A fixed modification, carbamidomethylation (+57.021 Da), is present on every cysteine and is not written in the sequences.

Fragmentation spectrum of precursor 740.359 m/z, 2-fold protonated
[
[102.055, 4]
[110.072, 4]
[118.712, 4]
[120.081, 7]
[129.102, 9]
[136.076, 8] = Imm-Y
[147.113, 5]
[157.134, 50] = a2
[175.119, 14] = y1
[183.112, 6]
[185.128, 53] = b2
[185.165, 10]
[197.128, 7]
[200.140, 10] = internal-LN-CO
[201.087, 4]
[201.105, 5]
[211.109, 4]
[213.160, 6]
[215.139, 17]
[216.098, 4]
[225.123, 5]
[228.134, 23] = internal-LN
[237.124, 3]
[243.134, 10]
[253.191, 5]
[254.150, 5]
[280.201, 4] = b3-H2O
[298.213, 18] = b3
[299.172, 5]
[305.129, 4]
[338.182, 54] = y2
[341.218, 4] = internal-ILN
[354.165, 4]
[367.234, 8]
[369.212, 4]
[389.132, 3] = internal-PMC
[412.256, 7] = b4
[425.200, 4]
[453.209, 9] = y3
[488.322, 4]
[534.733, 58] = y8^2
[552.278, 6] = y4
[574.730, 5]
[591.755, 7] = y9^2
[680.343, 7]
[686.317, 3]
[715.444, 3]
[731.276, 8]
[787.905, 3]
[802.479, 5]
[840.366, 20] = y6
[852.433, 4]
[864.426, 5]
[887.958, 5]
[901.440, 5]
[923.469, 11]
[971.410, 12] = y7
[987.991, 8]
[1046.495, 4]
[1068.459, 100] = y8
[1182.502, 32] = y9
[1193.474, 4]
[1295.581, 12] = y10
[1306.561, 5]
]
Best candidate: AILNPMCQVDYR
Probability: 0.99
Formula: C63H102N18O19S2
Calculated mass: 1478.7010 Da
Bonds covered: 9 of 11
Neutral mass: 1478.703 Da

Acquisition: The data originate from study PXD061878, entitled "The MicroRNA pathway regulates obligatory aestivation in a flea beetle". Derived from Psylliodes chrysocephalus. Experimental condition: material: whole body, adult females (pool of 4). Protein cleavage by trypsin. Instrument = Q Exactive; fragmentation = HCD.